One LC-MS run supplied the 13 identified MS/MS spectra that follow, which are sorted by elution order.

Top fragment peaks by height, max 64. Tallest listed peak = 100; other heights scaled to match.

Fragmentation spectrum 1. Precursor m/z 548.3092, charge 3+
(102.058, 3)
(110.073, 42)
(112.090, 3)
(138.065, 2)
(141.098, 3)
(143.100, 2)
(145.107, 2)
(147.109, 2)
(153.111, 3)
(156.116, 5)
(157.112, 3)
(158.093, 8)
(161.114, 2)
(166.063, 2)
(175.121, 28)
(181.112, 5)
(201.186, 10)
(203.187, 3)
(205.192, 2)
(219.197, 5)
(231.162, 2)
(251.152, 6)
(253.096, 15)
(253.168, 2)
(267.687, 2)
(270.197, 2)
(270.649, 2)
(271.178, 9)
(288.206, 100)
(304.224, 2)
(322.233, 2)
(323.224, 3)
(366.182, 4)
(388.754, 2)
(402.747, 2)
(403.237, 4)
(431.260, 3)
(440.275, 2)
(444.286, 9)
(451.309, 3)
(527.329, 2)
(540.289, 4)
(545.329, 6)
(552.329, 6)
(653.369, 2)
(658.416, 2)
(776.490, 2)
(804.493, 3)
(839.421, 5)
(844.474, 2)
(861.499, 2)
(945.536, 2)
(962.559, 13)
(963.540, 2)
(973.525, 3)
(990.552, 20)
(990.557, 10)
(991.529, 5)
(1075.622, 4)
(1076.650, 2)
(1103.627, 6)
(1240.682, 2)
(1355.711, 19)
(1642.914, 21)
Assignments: H immonium (110.073), y(1)-NH3 (158.093), y(1) (175.121), b(1)(2+) (231.162), int. LH (251.152), y(4)(2+) (270.649), y(2)-NH3 (271.178), y(2) (288.206), b(4)(2+) (402.747), y(3) (403.237), b(5)(2+) (431.260), y(4) (540.289), b(2)-NH3 (545.329), b(7)(2+) (552.329), y(5) (653.369), b(3)-NH3 (658.416), a(4) (776.490), b(4) (804.493), y(7) (839.421), b(5)-NH3 (844.474), b(5) (861.499), a(6) (962.559), b(6)-NH3 (973.525), b(6) (990.552), b(7) (1103.627), b(8) (1240.682), b(9) (1355.711), precursor (1642.914)
Sequences that fit: {"[iTRAQ8plex]-RTLEGELHDLR": "high"}
Molecular formula: C63[13C]7H119N22[15N]O22 | Theoretical neutral mass: 1641.9105 Da | Matched intensity: 71% | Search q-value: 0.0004

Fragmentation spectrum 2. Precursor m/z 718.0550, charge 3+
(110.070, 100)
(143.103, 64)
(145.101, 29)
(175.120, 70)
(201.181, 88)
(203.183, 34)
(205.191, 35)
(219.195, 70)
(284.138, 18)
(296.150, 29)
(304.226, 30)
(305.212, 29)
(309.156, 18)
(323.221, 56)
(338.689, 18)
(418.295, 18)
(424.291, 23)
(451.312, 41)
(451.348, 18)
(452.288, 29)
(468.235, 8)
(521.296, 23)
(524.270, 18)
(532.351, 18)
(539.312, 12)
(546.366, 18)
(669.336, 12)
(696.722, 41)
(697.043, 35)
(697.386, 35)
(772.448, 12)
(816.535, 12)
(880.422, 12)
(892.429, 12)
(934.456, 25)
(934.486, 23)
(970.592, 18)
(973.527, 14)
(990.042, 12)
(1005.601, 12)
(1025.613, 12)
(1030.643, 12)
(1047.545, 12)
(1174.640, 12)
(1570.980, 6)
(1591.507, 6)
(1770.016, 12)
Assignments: H immonium (110.070), y(1) (175.120), intact tag (305.212), b(3)(2+) (338.689), a(1) (424.291), b(1) (452.288), b(2)-H2O (521.296), b(6)(2+) (524.270), b(2) (539.312), precursor-CH4SO(3+) (696.722), b(5) (934.456), b(6) (1047.545)
Sequences that fit: {"[iTRAQ8plex]-FSHEEIAM[Oxidation]ATVTALRR": "fairly high"}
Molecular formula: C86[13C]7H154N27[15N]O28S | Theoretical neutral mass: 2151.1413 Da | Matched intensity: 32% | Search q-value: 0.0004

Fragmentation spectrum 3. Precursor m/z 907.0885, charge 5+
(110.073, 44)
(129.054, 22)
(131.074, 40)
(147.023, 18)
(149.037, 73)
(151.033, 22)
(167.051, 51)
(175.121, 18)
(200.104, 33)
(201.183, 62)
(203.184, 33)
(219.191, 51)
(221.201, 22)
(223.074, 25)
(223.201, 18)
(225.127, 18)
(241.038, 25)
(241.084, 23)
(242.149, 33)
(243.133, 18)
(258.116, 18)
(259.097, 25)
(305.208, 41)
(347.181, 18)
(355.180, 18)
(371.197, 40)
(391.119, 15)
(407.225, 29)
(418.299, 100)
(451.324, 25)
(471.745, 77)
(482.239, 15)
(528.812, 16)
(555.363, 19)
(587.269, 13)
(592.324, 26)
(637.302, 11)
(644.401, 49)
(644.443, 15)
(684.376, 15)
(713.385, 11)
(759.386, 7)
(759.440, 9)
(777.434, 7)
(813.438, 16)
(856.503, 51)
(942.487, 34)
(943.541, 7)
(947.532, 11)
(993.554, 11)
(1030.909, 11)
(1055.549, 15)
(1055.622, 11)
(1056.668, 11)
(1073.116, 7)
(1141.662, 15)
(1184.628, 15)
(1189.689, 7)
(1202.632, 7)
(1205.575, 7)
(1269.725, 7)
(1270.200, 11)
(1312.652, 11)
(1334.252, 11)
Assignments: H immonium (110.073), y(1) (175.121), int. EIQ (371.197), b(4)(2+) (407.225), b(1) (418.299), b(5)(2+) (471.745), b(2) (555.363), b(7)(2+) (592.324), y(6) (644.401), b(9)(2+) (713.385), y(7) (759.440), b(4) (813.438), y(8) (856.503), b(5) (942.487), y(24)(3+) (993.554), b(6) (1055.549), b(8) (1312.652)
Sequences that fit: {"[iTRAQ8plex]-LHEEEIQELQAQIQEQHVQIDVDVSK[iTRAQ8plex]PDLTAALR": "fairly high"}
Molecular formula: C183[13C]14H324N54[15N]2O65 | Theoretical neutral mass: 4530.4179 Da | Matched intensity: 36% | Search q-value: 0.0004

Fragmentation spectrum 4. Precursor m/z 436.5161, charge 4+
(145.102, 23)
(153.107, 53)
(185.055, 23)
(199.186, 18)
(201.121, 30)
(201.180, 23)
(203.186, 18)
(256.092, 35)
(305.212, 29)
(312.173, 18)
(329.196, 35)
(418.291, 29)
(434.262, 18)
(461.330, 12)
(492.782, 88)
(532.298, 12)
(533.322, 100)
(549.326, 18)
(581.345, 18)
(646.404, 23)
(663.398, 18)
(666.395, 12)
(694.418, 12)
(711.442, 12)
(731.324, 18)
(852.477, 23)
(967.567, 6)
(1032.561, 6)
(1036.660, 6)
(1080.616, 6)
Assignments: intact tag (305.212), y(3) (329.196), b(1) (418.291), y(9)(2+) (492.782), b(2) (533.322), y(10)(2+) (549.326), y(5)-NH3 (581.345), b(3) (646.404), y(10)-NH3 (1080.616)
Sequences that fit: {"[iTRAQ8plex]-IDILDSALLRPGR": "fairly high"}
Molecular formula: C70[13C]7H135N22[15N]O22 | Theoretical neutral mass: 1742.0357 Da | Matched intensity: 47% | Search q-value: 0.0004

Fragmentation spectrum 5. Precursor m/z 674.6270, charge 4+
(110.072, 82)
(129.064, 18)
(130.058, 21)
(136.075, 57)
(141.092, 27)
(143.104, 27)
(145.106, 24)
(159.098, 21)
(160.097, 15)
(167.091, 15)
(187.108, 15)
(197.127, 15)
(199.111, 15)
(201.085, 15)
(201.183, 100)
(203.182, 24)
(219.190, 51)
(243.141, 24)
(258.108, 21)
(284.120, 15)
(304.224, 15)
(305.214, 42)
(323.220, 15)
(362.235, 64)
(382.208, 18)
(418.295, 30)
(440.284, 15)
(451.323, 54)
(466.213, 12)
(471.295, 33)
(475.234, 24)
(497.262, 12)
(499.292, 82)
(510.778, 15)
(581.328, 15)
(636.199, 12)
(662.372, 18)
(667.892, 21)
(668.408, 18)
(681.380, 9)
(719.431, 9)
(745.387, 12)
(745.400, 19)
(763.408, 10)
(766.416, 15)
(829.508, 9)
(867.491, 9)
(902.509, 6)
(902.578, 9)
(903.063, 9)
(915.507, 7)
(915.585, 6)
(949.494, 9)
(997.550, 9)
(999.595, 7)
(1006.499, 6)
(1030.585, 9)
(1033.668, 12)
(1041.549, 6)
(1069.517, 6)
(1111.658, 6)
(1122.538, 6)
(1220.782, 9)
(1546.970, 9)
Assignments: H immonium (110.072), Y immonium (136.075), int. EGA (258.108), intact tag (305.214), b(1) (362.235), b(4)(2+) (382.208), y(1) (451.323), a(2) (471.295), b(6)(2+) (475.234), b(2) (499.292), y(9)(2+) (667.892), b(4)-H2O (745.387), b(4) (763.408), y(12)-H2O(2+) (829.508), y(5)-H2O (902.578), y(6) (1033.668), y(11) (1546.970)
Sequences that fit: {"[iTRAQ8plex]-GHYTEGAELVDSVLDVVRK[iTRAQ8plex]": "fairly high"}
Molecular formula: C105[13C]14H195N31[15N]2O37 | Theoretical neutral mass: 2694.4802 Da | Matched intensity: 42% | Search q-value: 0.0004

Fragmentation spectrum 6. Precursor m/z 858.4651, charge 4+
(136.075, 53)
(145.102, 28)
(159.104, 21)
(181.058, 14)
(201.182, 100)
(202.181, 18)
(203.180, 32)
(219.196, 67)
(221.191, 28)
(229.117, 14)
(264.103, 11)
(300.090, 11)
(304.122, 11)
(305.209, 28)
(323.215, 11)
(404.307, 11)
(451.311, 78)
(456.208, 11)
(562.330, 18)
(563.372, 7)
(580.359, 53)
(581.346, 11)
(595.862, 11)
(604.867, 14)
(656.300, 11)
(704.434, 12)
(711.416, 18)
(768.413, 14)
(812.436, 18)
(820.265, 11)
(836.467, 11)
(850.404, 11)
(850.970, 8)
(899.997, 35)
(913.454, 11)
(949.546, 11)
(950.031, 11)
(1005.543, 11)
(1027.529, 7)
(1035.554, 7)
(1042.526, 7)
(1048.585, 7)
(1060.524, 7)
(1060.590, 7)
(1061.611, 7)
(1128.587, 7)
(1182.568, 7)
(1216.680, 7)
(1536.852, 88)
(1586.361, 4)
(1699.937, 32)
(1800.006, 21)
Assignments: Y immonium (136.075), intact tag (305.209), y(1) (451.311), y(2) (580.359), b(5)-H2O(2+) (595.862), b(5)(2+) (604.867), y(4) (812.436), b(11)(2+) (899.997), b(12)(2+) (949.546), b(13)-NH3(2+) (1005.543), b(14)-H2O(2+) (1048.585), b(9) (1536.852), b(10) (1699.937)
Sequences that fit: {"[iTRAQ8plex]-IK[iTRAQ8plex]WGDAGAEYVVESTGVFTTMEK[iTRAQ8plex]": "fairly high"}
Molecular formula: C134[13C]21H244N35[15N]3O46S | Theoretical neutral mass: 3429.8258 Da | Matched intensity: 41% | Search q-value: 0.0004

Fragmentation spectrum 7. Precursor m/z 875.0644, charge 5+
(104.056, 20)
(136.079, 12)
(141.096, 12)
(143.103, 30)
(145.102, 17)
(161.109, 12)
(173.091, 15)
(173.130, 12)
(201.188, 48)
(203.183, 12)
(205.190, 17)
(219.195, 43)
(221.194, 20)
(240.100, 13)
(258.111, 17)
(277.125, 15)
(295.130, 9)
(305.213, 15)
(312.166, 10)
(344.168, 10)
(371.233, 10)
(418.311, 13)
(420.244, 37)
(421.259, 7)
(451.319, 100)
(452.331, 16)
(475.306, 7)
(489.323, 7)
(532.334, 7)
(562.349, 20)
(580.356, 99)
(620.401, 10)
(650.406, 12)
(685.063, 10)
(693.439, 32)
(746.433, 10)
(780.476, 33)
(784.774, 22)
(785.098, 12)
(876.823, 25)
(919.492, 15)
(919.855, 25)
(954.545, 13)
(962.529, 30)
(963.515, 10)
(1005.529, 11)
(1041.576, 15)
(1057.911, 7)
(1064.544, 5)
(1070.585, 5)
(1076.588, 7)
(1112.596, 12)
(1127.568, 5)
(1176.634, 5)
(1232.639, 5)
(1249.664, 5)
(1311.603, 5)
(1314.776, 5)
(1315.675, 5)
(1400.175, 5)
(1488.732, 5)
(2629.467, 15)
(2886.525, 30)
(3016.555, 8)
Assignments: Y immonium (136.079), intact tag (305.213), b(1) (420.244), y(1) (451.319), y(2)-H2O (562.349), y(2) (580.356), y(3) (693.439), y(4) (780.476), y(6) (954.545), y(7) (1041.576), y(8) (1112.596), b(17) (3016.555)
Sequences that fit: {"[iTRAQ8plex]-DIK[iTRAQ8plex]EK[iTRAQ8plex]LC[Methylthio]YVALDFENEM[Oxidation]ATAASSSSLEK[iTRAQ8plex]": "fairly high"}
Molecular formula: C162[13C]28H312N44[15N]4O61S3 | Theoretical neutral mass: 4370.2770 Da | Matched intensity: 36% | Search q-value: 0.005

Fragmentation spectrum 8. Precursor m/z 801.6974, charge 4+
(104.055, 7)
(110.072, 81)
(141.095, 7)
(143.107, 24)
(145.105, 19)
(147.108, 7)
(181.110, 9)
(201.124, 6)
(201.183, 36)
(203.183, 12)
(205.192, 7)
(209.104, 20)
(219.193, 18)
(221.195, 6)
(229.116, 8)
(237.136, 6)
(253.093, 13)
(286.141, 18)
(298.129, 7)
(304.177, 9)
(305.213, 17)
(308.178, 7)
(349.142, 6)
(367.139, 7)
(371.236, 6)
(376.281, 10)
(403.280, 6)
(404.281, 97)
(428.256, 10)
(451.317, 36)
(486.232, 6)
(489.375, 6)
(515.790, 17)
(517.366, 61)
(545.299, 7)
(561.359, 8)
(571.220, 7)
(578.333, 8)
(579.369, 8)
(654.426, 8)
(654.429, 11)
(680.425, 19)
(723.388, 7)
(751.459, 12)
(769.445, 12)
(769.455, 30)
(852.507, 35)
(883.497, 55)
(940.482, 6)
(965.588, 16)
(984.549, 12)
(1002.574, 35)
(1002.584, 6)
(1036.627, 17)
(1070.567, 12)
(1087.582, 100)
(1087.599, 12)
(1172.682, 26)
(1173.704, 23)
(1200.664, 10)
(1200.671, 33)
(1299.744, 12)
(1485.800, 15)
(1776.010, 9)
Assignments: M immonium (104.055), H immonium (110.072), int. HA-CO (181.110), int. TV (201.124), int. HA (209.104), int. VE (229.116), int. VH (237.136), int. HD (253.093), int. VEG (286.141), intact tag (305.213), int. HDN (367.139), a(1) (376.281), b(1) (404.281), y(1) (451.317), a(2) (489.375), b(6)(2+) (515.790), b(2) (517.366), y(8)-H2O(2+) (578.333), y(2) (579.369), b(3) (654.426), y(3) (680.425), b(17)(3+) (723.388), y(4) (751.459), b(4) (769.455), y(5) (852.507), b(5) (883.497), y(6) (965.588), y(16)(2+) (1002.574), y(7) (1036.627), b(7)-NH3 (1070.567), b(7) (1087.582), y(18)(2+) (1087.599), y(8) (1173.704), b(8) (1200.671), b(9) (1299.744), b(11) (1485.800), y(14) (1776.010)
Sequences that fit: {"[iTRAQ8plex]-VIHDNFGIVEGLMTTVHAITATQK[iTRAQ8plex]": "high"}
Molecular formula: C129[13C]14H235N37[15N]2O41S | Theoretical neutral mass: 3202.7634 Da | Matched intensity: 75% | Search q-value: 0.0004

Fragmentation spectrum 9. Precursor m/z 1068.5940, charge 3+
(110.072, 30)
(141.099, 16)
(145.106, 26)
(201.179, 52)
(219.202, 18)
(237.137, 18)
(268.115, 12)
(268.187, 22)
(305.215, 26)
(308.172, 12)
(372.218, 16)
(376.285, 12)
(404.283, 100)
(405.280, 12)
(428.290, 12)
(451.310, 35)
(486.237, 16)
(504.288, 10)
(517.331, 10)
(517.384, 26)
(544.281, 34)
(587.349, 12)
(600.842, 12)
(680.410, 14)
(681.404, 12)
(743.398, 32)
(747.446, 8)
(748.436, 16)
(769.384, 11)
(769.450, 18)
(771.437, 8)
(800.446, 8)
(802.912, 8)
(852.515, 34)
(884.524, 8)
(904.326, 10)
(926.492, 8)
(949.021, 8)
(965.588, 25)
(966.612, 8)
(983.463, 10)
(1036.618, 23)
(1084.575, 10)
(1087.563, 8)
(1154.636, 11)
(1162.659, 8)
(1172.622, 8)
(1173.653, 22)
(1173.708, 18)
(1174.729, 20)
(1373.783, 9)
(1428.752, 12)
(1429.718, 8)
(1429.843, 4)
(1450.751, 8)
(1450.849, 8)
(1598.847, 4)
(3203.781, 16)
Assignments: H immonium (110.072), int. VHA (308.172), a(1) (376.285), b(1) (404.283), y(1) (451.310), y(8)(2+) (587.349), b(8)(2+) (600.842), b(11)(2+) (743.398), b(4) (769.450), y(5) (852.515), y(6) (965.588), y(7) (1036.618), b(17)(2+) (1084.575), b(7) (1087.563), y(8) (1173.708), y(10) (1373.783), b(10) (1428.752)
Sequences that fit: {"[iTRAQ8plex]-VIHDNFGIVEGLMTTVHAITATQK[iTRAQ8plex]": "high"}
Molecular formula: C129[13C]14H235N37[15N]2O41S | Theoretical neutral mass: 3202.7634 Da | Matched intensity: 41% | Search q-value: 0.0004

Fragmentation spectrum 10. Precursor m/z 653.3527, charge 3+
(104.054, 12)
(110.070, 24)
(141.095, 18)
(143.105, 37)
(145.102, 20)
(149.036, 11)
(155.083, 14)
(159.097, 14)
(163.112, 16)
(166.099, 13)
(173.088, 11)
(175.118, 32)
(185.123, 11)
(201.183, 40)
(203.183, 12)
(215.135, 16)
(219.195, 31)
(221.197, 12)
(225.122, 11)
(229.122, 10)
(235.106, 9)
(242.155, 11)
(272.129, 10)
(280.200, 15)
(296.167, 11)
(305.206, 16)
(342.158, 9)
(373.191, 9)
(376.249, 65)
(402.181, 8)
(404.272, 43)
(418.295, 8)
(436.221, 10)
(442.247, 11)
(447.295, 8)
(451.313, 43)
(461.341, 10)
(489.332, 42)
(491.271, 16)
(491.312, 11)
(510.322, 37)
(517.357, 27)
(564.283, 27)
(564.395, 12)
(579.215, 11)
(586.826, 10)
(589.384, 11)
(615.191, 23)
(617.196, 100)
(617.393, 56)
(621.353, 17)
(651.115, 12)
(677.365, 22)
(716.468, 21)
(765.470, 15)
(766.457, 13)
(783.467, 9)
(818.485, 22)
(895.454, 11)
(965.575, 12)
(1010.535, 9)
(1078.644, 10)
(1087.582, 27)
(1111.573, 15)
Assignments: M immonium (104.054), y(1) (175.118), b(1) (376.249), a(2) (461.341), b(2) (489.332), y(4) (564.283), b(3) (617.393), y(5) (677.365), b(4) (716.468), y(9) (1111.573)
Sequences that fit: {"[iTRAQ8plex]-ALQVMTDFAIQFNR": "high"}
Molecular formula: C81[13C]7H140N23[15N]O24S | Theoretical neutral mass: 1957.0398 Da | Matched intensity: 24% | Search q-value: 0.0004

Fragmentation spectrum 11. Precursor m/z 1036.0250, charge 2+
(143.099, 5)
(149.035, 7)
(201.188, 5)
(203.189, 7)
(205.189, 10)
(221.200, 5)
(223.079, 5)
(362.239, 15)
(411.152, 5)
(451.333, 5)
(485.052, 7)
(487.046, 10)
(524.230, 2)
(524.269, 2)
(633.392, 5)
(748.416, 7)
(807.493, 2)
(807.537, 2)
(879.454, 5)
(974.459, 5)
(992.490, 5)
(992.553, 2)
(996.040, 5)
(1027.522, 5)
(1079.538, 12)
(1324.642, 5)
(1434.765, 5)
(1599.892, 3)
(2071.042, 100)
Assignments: b(1) (362.239), y(3) (411.152), y(4) (524.230), b(4) (633.392), b(5) (748.416), y(7) (879.454), b(7)-H2O (974.459), b(7) (992.490), y(8) (992.553), precursor-NH3(2+) (1027.522), y(9) (1079.538), precursor (2071.042)
Sequences that fit: {"[iTRAQ8plex]-GLGTDEDSLIEIIC[Methylthio]SR": "fairly high"}
Molecular formula: C79[13C]7H147N22[15N]O31S2 | Theoretical neutral mass: 2070.0280 Da | Matched intensity: 65% | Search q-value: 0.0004

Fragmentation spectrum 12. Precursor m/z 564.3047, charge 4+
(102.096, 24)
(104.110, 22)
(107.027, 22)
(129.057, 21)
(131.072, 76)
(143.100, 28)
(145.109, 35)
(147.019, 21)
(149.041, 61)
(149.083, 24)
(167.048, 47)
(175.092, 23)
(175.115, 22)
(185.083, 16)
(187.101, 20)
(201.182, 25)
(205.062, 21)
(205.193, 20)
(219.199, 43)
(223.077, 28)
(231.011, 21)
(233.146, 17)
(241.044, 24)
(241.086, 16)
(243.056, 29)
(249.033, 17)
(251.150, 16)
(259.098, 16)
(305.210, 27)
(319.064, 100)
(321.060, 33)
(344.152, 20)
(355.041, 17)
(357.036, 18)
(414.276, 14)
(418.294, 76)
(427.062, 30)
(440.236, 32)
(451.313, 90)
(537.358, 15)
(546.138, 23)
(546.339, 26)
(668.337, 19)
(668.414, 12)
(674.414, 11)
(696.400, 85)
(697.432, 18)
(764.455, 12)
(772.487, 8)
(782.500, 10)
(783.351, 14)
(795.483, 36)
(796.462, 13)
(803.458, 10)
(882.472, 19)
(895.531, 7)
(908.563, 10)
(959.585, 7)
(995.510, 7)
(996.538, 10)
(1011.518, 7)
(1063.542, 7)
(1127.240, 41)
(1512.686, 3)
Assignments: intact tag (305.210), b(1) (418.294), y(3) (440.236), y(5) (668.337), b(3) (674.414), b(4) (803.458), y(8) (995.510)
Sequences that fit: {"[iTRAQ8plex]-LQQELDDLLVDLDHQR": "fairly high"}
Molecular formula: C90[13C]7H160N27[15N]O33 | Theoretical neutral mass: 2253.1908 Da | Matched intensity: 11% | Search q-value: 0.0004

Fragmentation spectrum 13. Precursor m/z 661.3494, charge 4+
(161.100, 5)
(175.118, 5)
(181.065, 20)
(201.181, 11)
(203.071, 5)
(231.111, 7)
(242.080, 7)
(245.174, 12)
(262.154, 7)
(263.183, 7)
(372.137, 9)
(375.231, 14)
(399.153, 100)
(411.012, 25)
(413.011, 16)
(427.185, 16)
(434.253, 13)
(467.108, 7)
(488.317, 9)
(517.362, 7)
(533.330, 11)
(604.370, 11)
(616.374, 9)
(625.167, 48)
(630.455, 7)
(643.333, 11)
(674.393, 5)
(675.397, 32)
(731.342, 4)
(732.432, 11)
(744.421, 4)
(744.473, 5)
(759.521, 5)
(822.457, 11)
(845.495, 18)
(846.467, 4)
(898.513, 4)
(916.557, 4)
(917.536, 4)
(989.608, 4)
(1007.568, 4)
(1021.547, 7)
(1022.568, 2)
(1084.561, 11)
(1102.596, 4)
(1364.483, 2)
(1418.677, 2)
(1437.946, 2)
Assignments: y(1) (175.118), y(2) (262.154), y(3) (375.231), b(1) (434.253), y(4) (488.317), b(2) (533.330), b(3) (604.370), y(5) (616.374), b(4) (675.397), b(5) (822.457), y(7) (845.495), y(8)-H2O (898.513), b(7) (1021.547), y(10)-H2O (1084.561), y(10) (1102.596)
Sequences that fit: {"[iTRAQ8plex]-EVAAFAQFGSDLDAATQQLLSR": "high"}
Molecular formula: C109[13C]7H184N31[15N]O38 | Theoretical neutral mass: 2641.3654 Da | Matched intensity: 30% | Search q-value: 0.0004

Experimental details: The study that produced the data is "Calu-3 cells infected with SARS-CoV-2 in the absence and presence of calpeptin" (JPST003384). The specimen is from Homo sapiens. Experimental condition: strain: Calu-3; material: cells. The sample was digested using trypsin. Instrument = TripleTOF 5600.